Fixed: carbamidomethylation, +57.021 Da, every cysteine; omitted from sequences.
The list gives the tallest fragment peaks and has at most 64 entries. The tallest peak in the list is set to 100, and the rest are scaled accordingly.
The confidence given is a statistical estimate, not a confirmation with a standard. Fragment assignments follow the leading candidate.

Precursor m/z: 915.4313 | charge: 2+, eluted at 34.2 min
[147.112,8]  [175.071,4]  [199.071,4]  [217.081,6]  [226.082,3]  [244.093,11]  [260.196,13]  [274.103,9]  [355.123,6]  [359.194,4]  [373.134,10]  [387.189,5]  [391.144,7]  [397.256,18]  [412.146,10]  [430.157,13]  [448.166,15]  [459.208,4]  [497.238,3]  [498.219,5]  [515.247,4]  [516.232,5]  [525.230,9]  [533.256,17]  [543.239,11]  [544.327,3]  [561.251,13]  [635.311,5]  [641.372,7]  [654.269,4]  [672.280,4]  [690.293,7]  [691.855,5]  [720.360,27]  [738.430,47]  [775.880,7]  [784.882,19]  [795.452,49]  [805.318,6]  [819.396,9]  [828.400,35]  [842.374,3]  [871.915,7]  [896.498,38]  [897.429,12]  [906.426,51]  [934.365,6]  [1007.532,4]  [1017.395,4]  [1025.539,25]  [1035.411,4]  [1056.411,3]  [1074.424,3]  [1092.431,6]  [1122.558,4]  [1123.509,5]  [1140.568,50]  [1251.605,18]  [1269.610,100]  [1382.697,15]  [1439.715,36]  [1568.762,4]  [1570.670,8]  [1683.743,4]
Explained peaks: 147.112 -> y1; 260.196 -> y2; 397.256 -> y3; 544.327 -> y4; 641.372 -> y5; 738.430 -> y6; 795.452 -> y7; 896.498 -> y8; 1025.539 -> y9; 1140.568 -> y10; 1269.610 -> y11; 635.311 -> y11++; 1382.697 -> y12; 691.855 -> y12++; 1439.715 -> y13; 720.360 -> y13++; 1568.762 -> y14; 784.882 -> y14++; 828.400 -> y15++; 871.915 -> y16++; 175.071 -> b2; 391.144 -> b4; 448.166 -> b5; 561.251 -> b6; 690.293 -> b7; 805.318 -> b8; 934.365 -> b9; 1035.411 -> b10; 1092.431 -> b11; 1570.670 -> b15; 1683.743 -> b16; 842.374 -> b16++; 1007.532 -> y9-H2O; 1122.558 -> y10-H2O; 1251.605 -> y11-H2O; 775.880 -> y14-H2O++; 819.396 -> y15-H2O++; 244.093 -> b3-H2O; 373.134 -> b4-H2O; 430.157 -> b5-H2O; 543.239 -> b6-H2O; 672.280 -> b7-H2O; 1017.395 -> b10-H2O; 1074.424 -> b11-H2O; 533.256 -> a6; 906.426 -> parent-H2O++; 199.071 -> int(SE-H2O); 217.081 -> int(SE); 274.103 -> int(SEG); 387.189 -> int(SEGI)
Best match: SSSEGIEDETGPPFHLK
Est. probability: 0.99
Mods: none
Error: +0.1 ppm
Observed mass: 1828.848 Da
Stretches of unproven order: none

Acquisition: Sample conditions: run type: standard. Fragmentation used: HCD. Source: synthetic peptides.